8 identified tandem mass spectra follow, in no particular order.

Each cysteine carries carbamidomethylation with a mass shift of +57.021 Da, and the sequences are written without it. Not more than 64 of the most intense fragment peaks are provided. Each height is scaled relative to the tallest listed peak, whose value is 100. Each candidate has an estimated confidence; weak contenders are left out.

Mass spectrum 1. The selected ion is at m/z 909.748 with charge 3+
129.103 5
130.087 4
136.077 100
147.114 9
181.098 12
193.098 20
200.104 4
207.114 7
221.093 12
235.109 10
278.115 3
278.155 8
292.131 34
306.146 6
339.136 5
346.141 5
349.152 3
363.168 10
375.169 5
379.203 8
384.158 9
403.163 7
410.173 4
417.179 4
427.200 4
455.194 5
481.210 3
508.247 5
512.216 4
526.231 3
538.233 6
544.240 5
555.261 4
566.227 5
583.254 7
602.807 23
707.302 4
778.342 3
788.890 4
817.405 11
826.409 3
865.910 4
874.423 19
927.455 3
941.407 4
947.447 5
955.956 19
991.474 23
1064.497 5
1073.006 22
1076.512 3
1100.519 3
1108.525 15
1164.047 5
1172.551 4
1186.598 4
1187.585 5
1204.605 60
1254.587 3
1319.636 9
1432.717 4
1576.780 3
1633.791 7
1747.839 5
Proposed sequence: GYYQAYAYNGGSLDPNTRVEETMK (99%)
Modifications: none
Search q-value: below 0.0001
Peak annotations: 136.077 [immonium Y], 1204.605 [y10+], 292.131 [int. YQ], 991.474 [y18++], 602.807 [y10++], 1073.006 [y19++], 193.098 [a2+], 955.956 [y17++], 874.423 [y16++], 1108.525 [y20++], 181.098 [y3-H2O++], 221.093 [b2+], 817.405 [y15++], 235.109 [int. AY], 363.168 [int. YQA], 384.158 [b3+], 147.114 [y1+], 1319.636 [y11+], 379.203 [y3+], 278.155 [y2+], 583.254 [b5+], 207.114 [int. AY-CO], 1633.791 [y15+], 306.146 [int. AYA], 1187.585 [y10-NH3+], 455.194 [int. YYQ], 1747.839 [y16+], 508.247 [y4+], 1064.497 [y19-NH3++], 1164.047 [y21-NH3++], 566.227 [b5-NH3+], 129.103 [y1-H2O+], 947.447 [y17-NH3++], 200.104 [int. QA], 788.890 [y14++], 865.910 [y16-NH3++], 1172.551 [y21++], 1186.598 [y10-H2O+], 130.087 [y1-NH3+], 555.261 [a5+], 512.216 [b4+], 1432.717 [y12+], 349.152 [int. AYN], 278.115 [int. YN], 526.231 [int. YYQA], 1576.780 [y14+]

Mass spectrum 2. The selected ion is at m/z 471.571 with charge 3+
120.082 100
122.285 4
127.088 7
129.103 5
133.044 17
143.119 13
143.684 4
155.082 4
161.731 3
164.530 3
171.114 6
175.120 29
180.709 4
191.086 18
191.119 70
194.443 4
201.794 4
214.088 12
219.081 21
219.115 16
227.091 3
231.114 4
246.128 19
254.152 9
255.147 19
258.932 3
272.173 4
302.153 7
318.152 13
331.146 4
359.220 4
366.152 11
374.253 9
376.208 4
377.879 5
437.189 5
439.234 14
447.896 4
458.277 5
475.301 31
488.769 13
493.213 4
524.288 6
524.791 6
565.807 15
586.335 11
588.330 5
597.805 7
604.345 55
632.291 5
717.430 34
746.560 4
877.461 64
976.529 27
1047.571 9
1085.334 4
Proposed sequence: AFM[Oxidation]AVCIETAKR (99%)
Modifications: oxidation on M3
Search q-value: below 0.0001
Peak annotations: 120.082 [immonium F], 191.119 [a2+], 877.461 [y7+], 604.345 [y5+], 717.430 [y6+], 475.301 [y4+], 175.120 [y1+], 976.529 [y8+], 219.081 [int. M[Oxidation]A], 191.086 [int. M[Oxidation]A-CO], 133.044 [immonium C(cam)], 219.115 [b2+], 565.807 [y10-CH4SO++], 439.234 [y7++], 143.119 [int. AV-CO], 318.152 [int. M[Oxidation]AV], 488.769 [y8++], 586.335 [y5-H2O+], 366.152 [b3+], 1047.571 [y9+], 374.253 [y3+], 597.805 [y10++], 302.153 [b3-CH4SO+], 524.791 [y9++ M+1], 524.288 [y9++], 171.114 [int. AV], 458.277 [y4-NH3+], 437.189 [b4+], 632.291 [b6-CH4SO+], 359.220 [y6++], 447.896 [y11+++], 331.146 [int. AVC]

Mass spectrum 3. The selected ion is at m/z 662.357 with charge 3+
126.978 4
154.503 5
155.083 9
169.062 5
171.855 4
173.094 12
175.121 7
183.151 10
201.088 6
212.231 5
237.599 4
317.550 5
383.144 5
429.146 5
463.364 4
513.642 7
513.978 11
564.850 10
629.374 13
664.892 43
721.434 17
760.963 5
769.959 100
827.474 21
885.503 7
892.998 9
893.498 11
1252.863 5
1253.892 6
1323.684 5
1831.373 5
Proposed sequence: EAMDPIAELLSQLSGVRR (90%)
Modifications: none
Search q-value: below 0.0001
Peak annotations: 769.959 [y14++], 664.892 [y12++], 827.474 [y15++], 721.434 [y13++], 629.374 [y11++], 173.094 [a2+], 893.498 [y16++ M+1], 564.850 [y10++], 892.998 [y16++], 885.503 [y8-NH3+], 175.121 [y1+], 201.088 [b2+], 429.146 [b4-H2O+]

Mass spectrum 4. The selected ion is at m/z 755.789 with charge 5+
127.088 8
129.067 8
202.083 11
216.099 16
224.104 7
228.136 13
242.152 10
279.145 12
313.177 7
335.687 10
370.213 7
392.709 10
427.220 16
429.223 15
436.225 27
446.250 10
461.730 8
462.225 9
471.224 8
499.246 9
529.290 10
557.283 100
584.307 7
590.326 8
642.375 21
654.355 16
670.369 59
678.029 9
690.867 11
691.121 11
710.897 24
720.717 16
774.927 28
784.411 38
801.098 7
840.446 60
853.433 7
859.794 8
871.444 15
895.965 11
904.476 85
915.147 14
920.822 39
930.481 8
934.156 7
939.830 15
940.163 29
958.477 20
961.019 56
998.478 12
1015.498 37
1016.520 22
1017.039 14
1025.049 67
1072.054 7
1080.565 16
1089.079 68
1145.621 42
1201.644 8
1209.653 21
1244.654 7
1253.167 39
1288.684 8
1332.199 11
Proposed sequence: RSAGGQLNSSGPSASQLQQLQMQLQLERQHAQAAR (99%)
Modifications: none
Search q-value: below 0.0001
Peak annotations: 557.283 [b6+], 904.476 [y15++], 1089.079 [y18++], 1025.049 [y17++], 840.446 [y14++], 670.369 [b7+], 961.019 [y16++], 1145.621 [y19++], 1253.167 [y21++], 920.822 [y24+++], 784.411 [b8+], 1015.498 [b11+], 940.163 [y25+++ M+1], 774.927 [y13++], 436.225 [b9++], 710.897 [y12++], 642.375 [a7+], 1209.653 [y20++], 958.477 [b10+], 654.355 [y11++], 427.220 [b9-H2O++], 1080.565 [y18-NH3++], 216.099 [int. SQ], 429.223 [b5+], 871.444 [b9+], 939.830 [y25+++], 228.136 [int. LN], 279.145 [b6++], 998.478 [b11-NH3+], 895.965 [y15-NH3++], 202.083 [int. NS], 1332.199 [y23++], 392.709 [b8++], 242.152 [int. QL], 335.687 [b7++], 529.290 [a6+], 499.246 [b11-H2O++], 590.326 [y10++], 1288.684 [y22++], 129.067 [int. AG], 471.224 [b10-NH3++], 930.481 [a10+], 370.213 [int. QLQ], 313.177 [y8+++], 853.433 [b9-H2O+], 584.307 [int. PSASQL], 1244.654 [y21-NH3++]

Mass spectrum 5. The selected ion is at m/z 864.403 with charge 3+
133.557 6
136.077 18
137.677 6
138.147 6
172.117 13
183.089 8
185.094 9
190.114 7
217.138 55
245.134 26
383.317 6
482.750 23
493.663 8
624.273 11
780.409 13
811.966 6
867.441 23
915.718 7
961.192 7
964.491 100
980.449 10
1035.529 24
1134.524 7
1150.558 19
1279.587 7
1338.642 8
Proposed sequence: MIYTDPTTGATTSTDAPSTNYLNR (90%)
Modifications: none
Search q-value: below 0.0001
Peak annotations: 964.491 [y8+], 217.138 [a2+], 245.134 [b2+], 1035.529 [y9+], 867.441 [y7+], 482.750 [y8++], 1150.558 [y10+], 136.077 [immonium Y], 780.409 [y6+], 624.273 [b5+], 980.449 [b9+], 185.094 [int. PS], 1338.642 [y12+], 1134.524 [b11-H2O+]

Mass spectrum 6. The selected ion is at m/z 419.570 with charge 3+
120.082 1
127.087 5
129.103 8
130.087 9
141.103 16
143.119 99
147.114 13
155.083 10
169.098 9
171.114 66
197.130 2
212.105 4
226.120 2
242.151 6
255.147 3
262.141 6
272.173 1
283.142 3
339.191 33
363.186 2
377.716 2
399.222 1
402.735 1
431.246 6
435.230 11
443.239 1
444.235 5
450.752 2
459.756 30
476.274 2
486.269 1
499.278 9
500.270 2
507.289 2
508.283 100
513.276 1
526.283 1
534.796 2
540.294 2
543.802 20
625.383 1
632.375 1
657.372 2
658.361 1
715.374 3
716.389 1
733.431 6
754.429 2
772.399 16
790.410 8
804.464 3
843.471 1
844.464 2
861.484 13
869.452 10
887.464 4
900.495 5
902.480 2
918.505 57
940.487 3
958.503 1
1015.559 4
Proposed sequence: AVAPGGATRLTDK (99%)
Modifications: none
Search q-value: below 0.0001
Peak annotations: 508.283 [y10++], 143.119 [a2+], 171.114 [b2+], 918.505 [y9+], 339.191 [y10+++], 459.756 [y9++], 543.802 [y11++], 141.103 [int. AP-CO], 861.484 [y8+], 147.114 [y1+], 155.083 [int. PG], 499.278 [y10-H2O++], 130.087 [y1-NH3+], 169.098 [int. AP], 129.103 [y1-H2O+], 242.151 [b3+], 733.431 [y6+], 431.246 [y8++], 262.141 [y2+], 900.495 [y9-H2O+], 127.087 [int. PG-CO], 1015.559 [y10+], 212.105 [int. PGG], 804.464 [y7+], 283.142 [int. APGG], 534.796 [y11-H2O++], 226.120 [int. APG], 540.294 [int. PGGATR], 363.186 [y3+], 450.752 [y9-H2O++], 476.274 [y4+], 844.464 [y8-NH3+], 486.269 [int. RLTD], 843.471 [y8-H2O+], 632.375 [y5+], 402.735 [y7++]

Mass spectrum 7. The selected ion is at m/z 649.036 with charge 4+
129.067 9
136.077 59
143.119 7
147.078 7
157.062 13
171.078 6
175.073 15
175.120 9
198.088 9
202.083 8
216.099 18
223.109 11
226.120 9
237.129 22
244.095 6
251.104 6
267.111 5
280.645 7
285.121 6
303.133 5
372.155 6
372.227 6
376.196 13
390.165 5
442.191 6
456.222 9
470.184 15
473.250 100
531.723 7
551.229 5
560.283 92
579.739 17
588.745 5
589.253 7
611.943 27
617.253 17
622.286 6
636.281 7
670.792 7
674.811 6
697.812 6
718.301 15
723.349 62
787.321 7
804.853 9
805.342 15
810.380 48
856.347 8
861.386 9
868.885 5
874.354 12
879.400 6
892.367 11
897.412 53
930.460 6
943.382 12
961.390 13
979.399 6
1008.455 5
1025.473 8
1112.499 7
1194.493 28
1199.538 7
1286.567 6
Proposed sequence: SNMHFTSSSTGGLSSSQSSYSPSNR (99%)
Modifications: none
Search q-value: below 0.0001
Peak annotations: 473.250 [y4+], 560.283 [y5+], 723.349 [y6+], 136.077 [immonium Y], 897.412 [y8+], 810.380 [y7+], 1194.493 [b12+], 237.129 [y4++], 216.099 [int. SQ], 617.253 [b5+], 718.301 [b6+], 175.073 [int. SS], 470.184 [b4+], 805.342 [b7+], 157.062 [int. SS-H2O], 961.390 [b9-H2O+], 376.196 [y3+], 874.354 [b8-H2O+], 892.367 [b8+], 223.109 [int. SY-CO], 456.222 [y4-NH3+], 175.120 [y1+], 198.088 [int. SQ-H2O], 202.083 [b2+], 1025.473 [y9+], 147.078 [int. SS-CO], 787.321 [b7-H2O+], 1112.499 [y10+], 280.645 [y5++], 1199.538 [y11+], 531.723 [b10-H2O++], 285.121 [int. SSQ-H2O], 251.104 [int. SY], 979.399 [b9+], 879.400 [y8-H2O+], 697.812 [b14++], 442.191 [a4+], 1286.567 [y12+], 588.745 [b12-H2O++], 390.165 [int. SSSQ], 1008.455 [y9-NH3+], 303.133 [int. SSQ]

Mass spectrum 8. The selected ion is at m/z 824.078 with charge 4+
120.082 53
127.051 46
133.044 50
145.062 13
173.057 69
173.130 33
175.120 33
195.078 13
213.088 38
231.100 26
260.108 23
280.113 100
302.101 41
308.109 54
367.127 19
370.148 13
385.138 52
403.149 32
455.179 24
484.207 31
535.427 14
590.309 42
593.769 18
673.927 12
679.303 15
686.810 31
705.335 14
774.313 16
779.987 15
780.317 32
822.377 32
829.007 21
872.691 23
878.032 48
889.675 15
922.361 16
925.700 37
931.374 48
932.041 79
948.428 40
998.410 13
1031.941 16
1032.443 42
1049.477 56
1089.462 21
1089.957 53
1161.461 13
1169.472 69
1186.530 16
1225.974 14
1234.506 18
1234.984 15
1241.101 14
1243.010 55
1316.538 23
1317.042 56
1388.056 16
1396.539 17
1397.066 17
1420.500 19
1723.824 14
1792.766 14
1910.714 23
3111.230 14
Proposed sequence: GDETVCFFCDCCVRDWHTNEDTWQR (99%)
Modifications: only the fixed ones
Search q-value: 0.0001
Peak annotations: 280.113 [int. CF-CO], 173.057 [b2+], 1169.472 [y17++], 1317.042 [y19++ M+1], 1049.477 [y8+], 1243.010 [y18++], 308.109 [int. CF], 120.082 [immonium F], 385.138 [b4-H2O+], 133.044 [immonium C(cam)], 931.374 [y20+++], 878.032 [y19+++], 590.309 [y4+], 1032.443 [y8-NH3+], 302.101 [b3+], 948.428 [y7+], 213.088 [int. ET-H2O], 175.120 [y1+], 403.149 [b4+], 780.317 [y17+++ M+1], 822.377 [y12++], 484.207 [b5-H2O+], 686.810 [y10++], 231.100 [int. ET], 455.179 [int. CFF], 1316.538 [y19++], 260.108 [int. VC], 829.007 [y18+++], 1089.462 [y16++], 593.769 [y9++], 1234.506 [y18-NH3++], 1031.941 [y15++], 1186.530 [y9+], 1388.056 [y20-NH3++], 779.987 [y17+++], 705.335 [y5+], 145.062 [a2+]

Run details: The peptides come from proteins digested with trypsin. Instrument: Orbitrap Exploris 480 (fragmentation by HCD).